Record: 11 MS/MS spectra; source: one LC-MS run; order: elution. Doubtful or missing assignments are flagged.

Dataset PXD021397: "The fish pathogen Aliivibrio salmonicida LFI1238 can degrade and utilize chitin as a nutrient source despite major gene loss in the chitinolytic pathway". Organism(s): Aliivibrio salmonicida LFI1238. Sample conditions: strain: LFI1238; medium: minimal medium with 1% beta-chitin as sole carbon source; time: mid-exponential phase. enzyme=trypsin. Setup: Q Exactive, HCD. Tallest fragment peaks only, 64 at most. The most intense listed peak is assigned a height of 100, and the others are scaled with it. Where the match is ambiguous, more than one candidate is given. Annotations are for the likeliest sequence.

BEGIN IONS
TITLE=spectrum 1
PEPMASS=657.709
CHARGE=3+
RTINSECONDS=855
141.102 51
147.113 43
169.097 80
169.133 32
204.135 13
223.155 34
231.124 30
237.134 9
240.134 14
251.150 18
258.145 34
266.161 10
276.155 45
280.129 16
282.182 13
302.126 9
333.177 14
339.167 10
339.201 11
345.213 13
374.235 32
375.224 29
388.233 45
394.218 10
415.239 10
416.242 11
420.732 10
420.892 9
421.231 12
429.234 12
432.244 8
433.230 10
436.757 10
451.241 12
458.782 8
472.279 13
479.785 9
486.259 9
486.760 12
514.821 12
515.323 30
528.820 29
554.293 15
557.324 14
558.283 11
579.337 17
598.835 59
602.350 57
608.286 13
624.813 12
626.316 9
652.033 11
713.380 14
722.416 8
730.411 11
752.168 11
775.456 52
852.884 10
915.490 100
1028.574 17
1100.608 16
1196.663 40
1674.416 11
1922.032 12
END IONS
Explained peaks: no assignments
Best candidate: no peptide assigned

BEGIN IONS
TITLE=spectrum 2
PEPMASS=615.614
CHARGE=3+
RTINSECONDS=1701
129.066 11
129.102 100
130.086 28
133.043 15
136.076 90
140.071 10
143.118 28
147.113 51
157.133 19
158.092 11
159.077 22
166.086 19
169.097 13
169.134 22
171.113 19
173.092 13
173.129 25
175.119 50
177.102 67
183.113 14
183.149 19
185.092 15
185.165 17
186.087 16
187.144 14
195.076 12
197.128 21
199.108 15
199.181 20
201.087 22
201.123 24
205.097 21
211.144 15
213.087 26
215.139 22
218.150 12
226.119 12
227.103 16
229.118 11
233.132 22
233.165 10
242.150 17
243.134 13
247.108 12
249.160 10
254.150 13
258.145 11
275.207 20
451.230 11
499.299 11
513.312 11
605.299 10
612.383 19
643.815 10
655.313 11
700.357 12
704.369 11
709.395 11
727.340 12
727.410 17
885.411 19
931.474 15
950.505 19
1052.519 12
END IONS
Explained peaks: no assignments
Best candidate: none found

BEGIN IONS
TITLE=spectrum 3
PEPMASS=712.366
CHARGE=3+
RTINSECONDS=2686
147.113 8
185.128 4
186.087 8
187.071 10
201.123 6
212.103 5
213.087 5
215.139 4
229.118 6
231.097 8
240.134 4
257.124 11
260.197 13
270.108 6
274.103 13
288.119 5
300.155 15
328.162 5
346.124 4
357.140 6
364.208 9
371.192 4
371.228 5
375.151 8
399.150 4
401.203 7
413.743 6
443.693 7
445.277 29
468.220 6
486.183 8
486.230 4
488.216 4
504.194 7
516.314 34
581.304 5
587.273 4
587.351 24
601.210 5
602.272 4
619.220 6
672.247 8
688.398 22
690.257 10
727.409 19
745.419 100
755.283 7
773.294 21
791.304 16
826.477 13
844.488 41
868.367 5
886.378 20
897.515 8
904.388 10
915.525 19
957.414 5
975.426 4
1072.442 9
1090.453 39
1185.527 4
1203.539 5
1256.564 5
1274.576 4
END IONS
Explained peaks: no assignments
Best candidate: no reliable match

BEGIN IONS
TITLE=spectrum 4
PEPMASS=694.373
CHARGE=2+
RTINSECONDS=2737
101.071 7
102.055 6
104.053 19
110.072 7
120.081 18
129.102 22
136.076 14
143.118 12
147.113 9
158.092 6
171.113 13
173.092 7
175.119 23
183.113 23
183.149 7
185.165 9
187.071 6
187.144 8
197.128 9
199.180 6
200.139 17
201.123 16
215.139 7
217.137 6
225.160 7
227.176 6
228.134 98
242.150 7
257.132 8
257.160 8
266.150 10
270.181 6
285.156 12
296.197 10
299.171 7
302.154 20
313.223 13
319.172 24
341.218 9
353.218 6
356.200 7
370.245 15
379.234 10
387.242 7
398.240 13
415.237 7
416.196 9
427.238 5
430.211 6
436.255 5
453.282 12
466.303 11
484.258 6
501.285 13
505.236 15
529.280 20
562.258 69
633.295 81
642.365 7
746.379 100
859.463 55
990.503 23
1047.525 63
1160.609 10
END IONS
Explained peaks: no assignments
Best candidate: unknown

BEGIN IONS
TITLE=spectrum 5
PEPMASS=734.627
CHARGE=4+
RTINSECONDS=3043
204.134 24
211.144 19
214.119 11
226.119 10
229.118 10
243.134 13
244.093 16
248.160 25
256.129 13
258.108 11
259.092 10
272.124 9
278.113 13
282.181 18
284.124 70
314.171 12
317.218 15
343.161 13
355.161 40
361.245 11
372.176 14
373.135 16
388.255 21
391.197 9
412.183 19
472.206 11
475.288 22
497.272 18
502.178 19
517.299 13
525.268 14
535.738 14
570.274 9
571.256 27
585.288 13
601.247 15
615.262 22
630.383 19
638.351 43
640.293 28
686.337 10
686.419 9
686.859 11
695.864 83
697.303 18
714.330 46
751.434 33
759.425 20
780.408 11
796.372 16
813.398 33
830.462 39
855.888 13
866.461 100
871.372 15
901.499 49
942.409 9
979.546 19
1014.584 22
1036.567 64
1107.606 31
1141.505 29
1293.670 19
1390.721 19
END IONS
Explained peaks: no assignments
Best candidate: unidentified

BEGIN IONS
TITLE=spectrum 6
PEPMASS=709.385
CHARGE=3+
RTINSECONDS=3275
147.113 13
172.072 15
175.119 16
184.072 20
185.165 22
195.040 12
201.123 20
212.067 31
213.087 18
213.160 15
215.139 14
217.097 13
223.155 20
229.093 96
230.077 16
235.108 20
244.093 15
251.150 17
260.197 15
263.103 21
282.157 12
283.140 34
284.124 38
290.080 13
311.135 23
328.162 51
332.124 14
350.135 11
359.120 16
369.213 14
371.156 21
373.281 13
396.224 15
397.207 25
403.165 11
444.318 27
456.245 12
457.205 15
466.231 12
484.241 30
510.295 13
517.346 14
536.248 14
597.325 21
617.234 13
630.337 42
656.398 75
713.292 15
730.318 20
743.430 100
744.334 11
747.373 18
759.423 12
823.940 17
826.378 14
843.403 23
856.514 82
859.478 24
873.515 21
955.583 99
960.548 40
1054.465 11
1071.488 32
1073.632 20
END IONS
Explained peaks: no assignments
Best candidate: unassigned
Seems to contain ions of: NNVEC(cam)IIGNGVVLSPDALLK, charge 3, m/z 709.05; its peaks: y1 147.11, b2 229.09, y2 260.20, b3 328.16, y3 373.28, y4 444.32, b4 457.21, b5 617.23, y6 656.40, b6 730.32, y7 743.43, b7 843.40, y8 856.51, y9 955.58, b10 1071.49

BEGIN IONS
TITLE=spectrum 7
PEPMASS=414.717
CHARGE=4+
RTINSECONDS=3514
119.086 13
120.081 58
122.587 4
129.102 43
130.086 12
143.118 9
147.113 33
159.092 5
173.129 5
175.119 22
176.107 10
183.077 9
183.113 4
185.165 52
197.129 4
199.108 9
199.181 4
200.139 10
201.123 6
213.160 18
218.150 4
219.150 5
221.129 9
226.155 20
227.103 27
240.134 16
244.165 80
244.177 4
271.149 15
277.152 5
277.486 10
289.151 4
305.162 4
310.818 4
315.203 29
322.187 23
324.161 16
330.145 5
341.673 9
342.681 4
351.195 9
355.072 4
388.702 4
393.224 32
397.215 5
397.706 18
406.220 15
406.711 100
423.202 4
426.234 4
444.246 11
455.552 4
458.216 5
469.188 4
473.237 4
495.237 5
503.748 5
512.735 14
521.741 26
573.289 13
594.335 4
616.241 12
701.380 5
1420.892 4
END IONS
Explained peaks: no assignments
Best candidate: no reliable match

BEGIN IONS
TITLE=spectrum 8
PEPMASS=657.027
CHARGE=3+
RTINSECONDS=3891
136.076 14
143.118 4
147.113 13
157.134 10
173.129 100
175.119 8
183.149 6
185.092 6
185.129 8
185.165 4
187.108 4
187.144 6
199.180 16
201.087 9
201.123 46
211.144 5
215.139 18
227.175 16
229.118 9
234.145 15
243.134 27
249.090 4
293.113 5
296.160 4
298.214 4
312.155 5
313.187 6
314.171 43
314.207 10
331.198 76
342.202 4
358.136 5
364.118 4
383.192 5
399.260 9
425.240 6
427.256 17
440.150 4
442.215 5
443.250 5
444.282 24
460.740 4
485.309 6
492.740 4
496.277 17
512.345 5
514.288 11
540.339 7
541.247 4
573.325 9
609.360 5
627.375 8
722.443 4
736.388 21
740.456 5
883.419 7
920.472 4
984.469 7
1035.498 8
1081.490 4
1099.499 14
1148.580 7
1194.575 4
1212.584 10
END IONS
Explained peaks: no assignments
Best candidate: not identified

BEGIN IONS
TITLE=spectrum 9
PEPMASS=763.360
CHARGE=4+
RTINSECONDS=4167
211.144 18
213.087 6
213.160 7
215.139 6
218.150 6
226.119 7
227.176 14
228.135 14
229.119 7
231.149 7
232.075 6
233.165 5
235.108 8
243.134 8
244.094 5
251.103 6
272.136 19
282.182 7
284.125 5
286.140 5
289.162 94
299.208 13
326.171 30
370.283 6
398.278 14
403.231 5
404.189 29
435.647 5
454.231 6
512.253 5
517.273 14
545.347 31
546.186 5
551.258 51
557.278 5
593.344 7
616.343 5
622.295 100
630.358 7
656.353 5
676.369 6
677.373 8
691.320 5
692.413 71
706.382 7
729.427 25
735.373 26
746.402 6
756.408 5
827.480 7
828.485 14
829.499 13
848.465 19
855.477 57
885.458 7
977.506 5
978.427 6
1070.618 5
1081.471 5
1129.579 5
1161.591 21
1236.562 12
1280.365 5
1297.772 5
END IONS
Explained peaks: no assignments
Best candidate: unknown

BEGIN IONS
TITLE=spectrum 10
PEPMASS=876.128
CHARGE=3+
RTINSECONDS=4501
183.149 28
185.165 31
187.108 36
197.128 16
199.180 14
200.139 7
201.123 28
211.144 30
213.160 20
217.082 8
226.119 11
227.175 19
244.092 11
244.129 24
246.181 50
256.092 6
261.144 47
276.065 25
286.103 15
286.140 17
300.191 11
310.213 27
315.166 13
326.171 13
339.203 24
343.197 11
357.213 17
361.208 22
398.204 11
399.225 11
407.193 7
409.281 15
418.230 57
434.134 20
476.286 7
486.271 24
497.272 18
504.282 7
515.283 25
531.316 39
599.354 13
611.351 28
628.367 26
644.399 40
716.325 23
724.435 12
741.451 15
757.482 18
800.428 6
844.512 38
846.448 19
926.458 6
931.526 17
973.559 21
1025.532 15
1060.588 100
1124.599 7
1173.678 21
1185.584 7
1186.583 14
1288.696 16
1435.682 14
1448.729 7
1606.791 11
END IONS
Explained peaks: no assignments
Best candidate: unknown

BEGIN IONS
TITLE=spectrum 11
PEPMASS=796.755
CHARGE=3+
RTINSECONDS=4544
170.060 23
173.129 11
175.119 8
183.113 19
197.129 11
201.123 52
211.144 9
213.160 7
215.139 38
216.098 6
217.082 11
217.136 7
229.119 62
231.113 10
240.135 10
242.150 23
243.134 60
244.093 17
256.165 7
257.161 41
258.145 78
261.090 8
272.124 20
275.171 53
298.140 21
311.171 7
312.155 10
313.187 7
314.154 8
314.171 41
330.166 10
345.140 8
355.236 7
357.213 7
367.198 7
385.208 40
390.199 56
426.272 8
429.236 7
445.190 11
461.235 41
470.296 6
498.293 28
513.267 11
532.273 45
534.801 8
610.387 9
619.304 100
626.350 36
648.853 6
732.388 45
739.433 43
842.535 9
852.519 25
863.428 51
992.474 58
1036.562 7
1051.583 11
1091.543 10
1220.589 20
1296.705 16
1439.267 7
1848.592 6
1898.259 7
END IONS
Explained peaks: no assignments
Best candidate: unidentified
Seems to contain ions of: LEAAIQLIDTVEVEMLSAADQK, charge 3, m/z 796.42; its peaks: b2 243.13, y2 275.17, b3 314.17, b4 385.21, y3 390.20, y4 461.24, b5 498.29, y5 532.27, y6 619.30, b6 626.35, y7 732.39, b7 739.43, b8 852.52, y8 863.43, y9 992.47, y10 1091.54, y11 1220.59, b12 1296.71